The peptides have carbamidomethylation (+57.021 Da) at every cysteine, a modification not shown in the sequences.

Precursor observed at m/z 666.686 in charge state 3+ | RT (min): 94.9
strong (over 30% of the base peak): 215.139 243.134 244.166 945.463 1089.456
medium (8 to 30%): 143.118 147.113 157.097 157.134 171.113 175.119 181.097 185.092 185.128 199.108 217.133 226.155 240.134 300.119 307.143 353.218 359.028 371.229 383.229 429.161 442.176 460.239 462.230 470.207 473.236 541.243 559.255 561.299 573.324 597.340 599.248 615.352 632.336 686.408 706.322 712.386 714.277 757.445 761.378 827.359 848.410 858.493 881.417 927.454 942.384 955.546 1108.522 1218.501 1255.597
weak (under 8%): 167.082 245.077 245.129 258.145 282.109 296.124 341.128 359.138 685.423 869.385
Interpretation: EKLPFPSDEPTALITDPK
How sure: 99%
Modifications: none | Molecular formula: C91H144N20O30 | Calculated mass: 1997.0357 Da | Explained intensity: 33% | Protein: Glutathione peroxidase (A0A8P4G275) | Residues: 73-90 | Protein's organism: Dicentrarchus labrax | Stretches of unproven order: E1-K2, P4-F5, P6-E9, T15-D16
Fragment matches:
244.17	y2
955.55	y9
371.23	b3
573.32	y5
147.11	y1
686.41	y6
300.12	internal PSD
757.45	y7
240.13	b2-H2O
429.16	internal PSDE
597.34	b5-H2O
226.16	y2-H2O
858.49	y8
615.35	b5
460.24	y4
353.22	b3-H2O
383.23	internal PTAL
258.15	b2
282.11	internal PSD-H2O

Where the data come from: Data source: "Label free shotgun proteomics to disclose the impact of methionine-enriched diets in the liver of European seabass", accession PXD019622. Origin (species): Dicentrarchus labrax. The peptides come from proteins digested with trypsin. MS instrument: Q Exactive.